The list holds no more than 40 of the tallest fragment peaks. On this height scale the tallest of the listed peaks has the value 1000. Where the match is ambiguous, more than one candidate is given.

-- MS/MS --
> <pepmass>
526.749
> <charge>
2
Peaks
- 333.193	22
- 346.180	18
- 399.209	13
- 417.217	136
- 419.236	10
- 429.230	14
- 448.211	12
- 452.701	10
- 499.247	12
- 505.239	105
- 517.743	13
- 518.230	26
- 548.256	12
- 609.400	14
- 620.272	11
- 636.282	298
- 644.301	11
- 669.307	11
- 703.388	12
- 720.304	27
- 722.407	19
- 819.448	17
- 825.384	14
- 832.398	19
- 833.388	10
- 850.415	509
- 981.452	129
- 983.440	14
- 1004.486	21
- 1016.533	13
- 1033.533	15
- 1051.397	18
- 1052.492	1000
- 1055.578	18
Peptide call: AMK[hydroxyisobutyryl]MGDWK (prob. 0.90)
Calculated monoisotopic mass: 1051.4831 Da | Explained intensity: 90% | Backbone bonds with an ion: 5 of 7 | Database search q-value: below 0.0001 | Protein match: Eukaryotic translation initiation factor 3 subunit C (Eif3c, Q8R1B4) | Residues: 741-748 | Species: Mus musculus | Order taken from the database: G5-D6, W7-K8
Fragment matches:
1052.49,p
850.42,y_6
636.28,y_5
417.22,b_3
981.45,y_7
505.24,y_4
720.30,b_6
518.23,p-NH3++
333.19,y_2
832.40,y_6-H2O
346.18,internal MK[hydroxyisobutyryl]
399.21,b_3-H2O
517.74,p-H2O++
548.26,b_4
833.39,y_6-NH3

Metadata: This one is from Mus musculus. Proteolysis: trypsin. Instrument for these spectra: timsTOF Pro. Note that fragments of known charge are reported as if singly charged.